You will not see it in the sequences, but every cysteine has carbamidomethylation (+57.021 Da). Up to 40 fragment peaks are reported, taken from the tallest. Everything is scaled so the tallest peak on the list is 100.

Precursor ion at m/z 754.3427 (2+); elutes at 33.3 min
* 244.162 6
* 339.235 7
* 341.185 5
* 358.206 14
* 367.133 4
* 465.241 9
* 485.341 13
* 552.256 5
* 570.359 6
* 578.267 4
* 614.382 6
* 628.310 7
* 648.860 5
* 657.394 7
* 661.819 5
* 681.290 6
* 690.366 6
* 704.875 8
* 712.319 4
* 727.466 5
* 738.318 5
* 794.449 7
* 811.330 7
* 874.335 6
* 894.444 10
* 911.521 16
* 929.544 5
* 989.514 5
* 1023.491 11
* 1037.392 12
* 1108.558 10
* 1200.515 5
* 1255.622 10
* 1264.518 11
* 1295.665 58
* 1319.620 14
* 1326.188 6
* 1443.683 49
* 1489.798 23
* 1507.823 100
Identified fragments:
244.16,y(2)
358.21,y(3)
570.36,y(5)
657.39,y(6)
794.45,y(7)
1319.62,y(11)
1037.39,b(9)
1264.52,b(11)
681.29,b(12)^2
341.19,y(3)-NH3
1108.56,y(10)-CH4SO
578.27,y(10)-NH3^2
1255.62,y(11)-CH4SO
1200.52,b(11)-CH4SO
Hits:
1. GMFAM[Oxidation]CHSVINPK, 0.98
Chemical formula: C64H102N18O18S3
Theoretical neutral mass: 1506.6782 Da
Precursor error: -4.8 ppm
Intensity explained: 23%
Bond coverage: 8 of 12
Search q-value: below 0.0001
Residues the ladder does not order: G1-M2, F3-C6

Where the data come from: The peptides result from digestion with trypsin. MS/MS acquired on timsTOF Pro.